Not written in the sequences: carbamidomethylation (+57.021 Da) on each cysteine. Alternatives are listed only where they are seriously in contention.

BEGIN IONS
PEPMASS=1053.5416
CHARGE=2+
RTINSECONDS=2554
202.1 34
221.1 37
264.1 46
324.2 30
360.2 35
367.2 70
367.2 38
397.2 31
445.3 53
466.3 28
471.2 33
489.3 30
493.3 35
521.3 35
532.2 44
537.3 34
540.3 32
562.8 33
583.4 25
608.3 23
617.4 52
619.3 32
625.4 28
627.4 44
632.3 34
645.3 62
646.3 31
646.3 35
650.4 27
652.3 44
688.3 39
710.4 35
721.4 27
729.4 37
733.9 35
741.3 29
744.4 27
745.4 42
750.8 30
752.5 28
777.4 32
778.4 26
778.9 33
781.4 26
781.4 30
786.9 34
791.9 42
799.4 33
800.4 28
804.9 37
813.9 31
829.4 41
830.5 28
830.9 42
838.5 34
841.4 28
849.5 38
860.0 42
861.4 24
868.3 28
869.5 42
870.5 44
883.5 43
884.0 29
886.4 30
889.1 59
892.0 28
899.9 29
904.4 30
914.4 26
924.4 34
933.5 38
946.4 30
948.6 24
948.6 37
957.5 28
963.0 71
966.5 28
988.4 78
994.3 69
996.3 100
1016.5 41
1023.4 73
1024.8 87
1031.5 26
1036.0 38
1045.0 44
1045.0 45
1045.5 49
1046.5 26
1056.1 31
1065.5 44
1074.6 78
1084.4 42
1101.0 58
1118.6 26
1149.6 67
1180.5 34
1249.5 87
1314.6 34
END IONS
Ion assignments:
m/z 367.2: y3 +SNF
m/z 537.3: y5 +GI
m/z 650.4: y6 +I
m/z 721.4: y7 +A
m/z 849.5: y8 +K
m/z 948.6: y9 +V
m/z 1118.6: y11 +GL
m/z 532.2: b5
m/z 645.3: b6 +L
m/z 744.4: b7 +V
m/z 988.4: b9 +DE
m/z 841.4: b8-H2O
m/z 646.3: b6 M+1
Likeliest peptide: AAMEELVDEGLVKAIGISNF 99%
PTMs: none
Theoretical neutral mass: 2105.0715 Da
Mass error: -1.3 ppm
Cleavages seen: 10 of 19
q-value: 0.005
Source protein: Aldo-keto reductase family 1 member B1 (AKR1B1, P15121)
Protein positions: 143-162
Taxon: Homo sapiens

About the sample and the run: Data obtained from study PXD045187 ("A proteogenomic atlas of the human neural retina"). Sampled organism(s): Homo sapiens. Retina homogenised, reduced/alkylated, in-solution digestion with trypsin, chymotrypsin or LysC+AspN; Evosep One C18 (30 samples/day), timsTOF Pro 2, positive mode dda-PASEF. Experimental condition: material: neural retina; clinical group: healthy (no visual impairment). Enzyme: chymotrypsin. Acquisition was done on timsTOF Pro 2. Fragment masses are of low resolution, good to about 0.5 m/z.